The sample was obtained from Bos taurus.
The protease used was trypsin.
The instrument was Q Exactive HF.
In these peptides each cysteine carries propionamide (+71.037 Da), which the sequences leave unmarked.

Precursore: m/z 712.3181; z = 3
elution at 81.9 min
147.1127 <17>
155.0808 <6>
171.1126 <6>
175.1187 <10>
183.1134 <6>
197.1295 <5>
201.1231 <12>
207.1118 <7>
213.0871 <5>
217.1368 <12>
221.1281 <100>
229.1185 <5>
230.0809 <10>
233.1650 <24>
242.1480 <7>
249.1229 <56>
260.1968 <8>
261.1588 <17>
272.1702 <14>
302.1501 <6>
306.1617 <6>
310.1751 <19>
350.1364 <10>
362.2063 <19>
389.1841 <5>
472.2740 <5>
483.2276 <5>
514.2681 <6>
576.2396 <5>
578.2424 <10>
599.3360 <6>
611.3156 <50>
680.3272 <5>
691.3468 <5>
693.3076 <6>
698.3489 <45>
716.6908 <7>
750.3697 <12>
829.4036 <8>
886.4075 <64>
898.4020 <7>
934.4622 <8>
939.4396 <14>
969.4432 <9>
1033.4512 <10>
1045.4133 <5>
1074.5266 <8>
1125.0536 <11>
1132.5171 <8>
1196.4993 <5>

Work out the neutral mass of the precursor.
The expression (m/z − 1.00728) × 3 evaluates to 2133.932 Da.

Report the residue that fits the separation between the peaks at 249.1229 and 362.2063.
The spacing comes out at 113.0834. That corresponds to leucine or isoleucine (L/I), residue mass 113.0841.

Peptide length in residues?
It contains 18 residues.

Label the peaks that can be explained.
y1	147.11
int PG	155.08
int DL-CO	201.12
a2	221.13
int DL	229.12
int FI-CO	233.17
b2	249.12
int FI	261.16
int PGF	302.15
y5++	306.16
y2	310.18
int FSD	350.14
b3	362.21
y4	514.27
y5	611.32
y6-H2O	680.33
y6	698.35
y8	886.41
b8	939.44
y9-CH4SO	969.44
y9	1033.45
y10-CH4SO	1132.52
y10	1196.50

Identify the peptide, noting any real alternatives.
TFIFSDLDYM(ox)GMSPGFYK
Estimated confidence: firm, 99%
Lower-ranked matches: none found

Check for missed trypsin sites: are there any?
No site was missed.

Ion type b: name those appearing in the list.
b2, b3 and b8.

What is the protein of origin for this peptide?
Tryptophan--tRNA ligase, cytoplasmic (WARS1, P17248), residues 237 to 254.

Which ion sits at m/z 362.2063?
The identity of the m/z 362.2063 peak is b3: the first 3 residues (TFI), charge 1+.